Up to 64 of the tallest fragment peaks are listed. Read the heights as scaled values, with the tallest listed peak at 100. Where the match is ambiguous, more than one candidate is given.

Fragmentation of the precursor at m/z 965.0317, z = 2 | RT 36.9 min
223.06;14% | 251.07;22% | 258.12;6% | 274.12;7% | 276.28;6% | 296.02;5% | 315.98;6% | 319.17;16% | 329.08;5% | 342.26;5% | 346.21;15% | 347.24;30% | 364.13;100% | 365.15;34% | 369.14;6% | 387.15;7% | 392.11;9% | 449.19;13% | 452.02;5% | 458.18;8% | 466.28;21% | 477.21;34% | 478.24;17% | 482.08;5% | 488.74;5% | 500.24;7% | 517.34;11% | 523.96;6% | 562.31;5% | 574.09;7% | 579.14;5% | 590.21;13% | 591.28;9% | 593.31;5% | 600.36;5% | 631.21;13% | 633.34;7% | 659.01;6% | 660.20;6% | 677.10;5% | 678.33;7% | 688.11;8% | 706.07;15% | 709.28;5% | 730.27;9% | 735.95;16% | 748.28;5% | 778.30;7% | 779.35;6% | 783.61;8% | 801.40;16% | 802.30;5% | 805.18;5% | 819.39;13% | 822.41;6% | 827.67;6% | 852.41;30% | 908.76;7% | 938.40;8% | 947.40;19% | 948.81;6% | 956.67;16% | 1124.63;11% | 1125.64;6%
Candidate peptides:
  ILHLLSQGEHAVNGIAEK (confidence 0.99)
Calculated monoisotopic mass: 1928.0480 Da
Precursor mass error: +0.5 ppm
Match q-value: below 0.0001
Peak annotations:
223.06;14% = unassigned | 251.07;22% = unassigned | 258.12;6% = y2-18 | 274.12;7% = unassigned | 276.28;6% = unassigned | 296.02;5% = unassigned | 315.98;6% = unassigned | 319.17;16% = unassigned | 329.08;5% = y3-18 | 342.26;5% = unassigned | 346.21;15% = b3-18 | 347.24;30% = y3 | 364.13;100% = b3 | 365.15;34% = b3 isotope | 369.14;6% = unassigned | 387.15;7% = unassigned | 392.11;9% = unassigned | 449.19;13% = a4 | 452.02;5% = unassigned | 458.18;8% = unassigned | 466.28;21% = unassigned | 477.21;34% = b4 | 478.24;17% = unassigned | 482.08;5% = unassigned | 488.74;5% = unassigned | 500.24;7% = y5-17 | 517.34;11% = y5 | 523.96;6% = unassigned | 562.31;5% = a5 | 574.09;7% = unassigned | 579.14;5% = unassigned | 590.21;13% = b5 | 591.28;9% = unassigned | 593.31;5% = unassigned | 600.36;5% = unassigned | 631.21;13% = y6 | 633.34;7% = unassigned | 659.01;6% = unassigned | 660.20;6% = unassigned | 677.10;5% = unassigned | 678.33;7% = unassigned | 688.11;8% = unassigned | 706.07;15% = unassigned | 709.28;5% = unassigned | 730.27;9% = y7 | 735.95;16% = unassigned | 748.28;5% = unassigned | 778.30;7% = unassigned | 779.35;6% = unassigned | 783.61;8% = y15(2+) | 801.40;16% = y8 | 802.30;5% = y8 isotope | 805.18;5% = unassigned | 819.39;13% = unassigned | 822.41;6% = unassigned | 827.67;6% = unassigned | 852.41;30% = unassigned | 908.76;7% = unassigned | 938.40;8% = y9 | 947.40;19% = unassigned | 948.81;6% = unassigned | 956.67;16% = unassigned | 1124.63;11% = y11 | 1125.64;6% = y11 isotope

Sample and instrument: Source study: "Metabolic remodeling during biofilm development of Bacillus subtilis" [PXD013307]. The sample is from Bacillus subtilis subsp. subtilis NCIB 3610 = ATCC 6051 = DSM 10. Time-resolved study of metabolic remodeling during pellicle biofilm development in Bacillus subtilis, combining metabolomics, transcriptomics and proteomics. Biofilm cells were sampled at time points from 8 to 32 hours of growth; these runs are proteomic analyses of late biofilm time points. Recorded for this sample: strain: NCIB 3610; material: pellicle biofilm cells; time: 28 h. enzyme=trypsin. Fragmentation used: HCD. Fragments were measured at unit resolution, so match them within 0.5 m/z.